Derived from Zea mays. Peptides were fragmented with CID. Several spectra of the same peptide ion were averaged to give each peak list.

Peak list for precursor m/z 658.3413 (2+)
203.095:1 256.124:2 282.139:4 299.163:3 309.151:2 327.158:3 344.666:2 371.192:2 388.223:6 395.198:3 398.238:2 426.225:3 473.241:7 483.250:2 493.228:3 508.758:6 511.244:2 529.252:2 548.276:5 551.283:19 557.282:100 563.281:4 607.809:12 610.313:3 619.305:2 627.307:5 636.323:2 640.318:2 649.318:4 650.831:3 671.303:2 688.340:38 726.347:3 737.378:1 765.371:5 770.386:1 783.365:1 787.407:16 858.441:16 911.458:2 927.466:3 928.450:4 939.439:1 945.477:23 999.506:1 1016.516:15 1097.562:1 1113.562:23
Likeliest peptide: TTPASAVHYGGVR
Estimated probability: 0.99
Other contenders: none found
Calculated mass: 1314.6680 Da
Share of listed intensity explained: 91%
Residues whose order the peaks leave open: G11-R13
Fragment matches:
- 557.282: y11^2
- 688.340: y6
- 1113.562: y11
- 945.477: y9
- 551.283: y5
- 787.407: y7
- 858.441: y8
- 1016.516: y10
- 607.809: y12^2
- 473.241: y9^2
- 388.223: y4
- 508.758: y10^2
- 548.276: y11-H2O^2
- 765.371: b8
- 563.281: int. PASAVH
- 928.450: b9
- 282.139: b3-H2O
- 649.318: p-H2O^2
- 610.313: b7-H2O
- 426.225: int. PASAV
- 395.198: int. SAVH
- 927.466: y9-H2O
- 493.228: b10^2
- 327.158: int. PASA
- 529.252: b6
- 256.124: int. PAS
- 511.244: b6-H2O
- 671.303: y6-NH3
- 371.192: b4
- 203.095: b2
- 770.386: y7-NH3
- 737.378: a8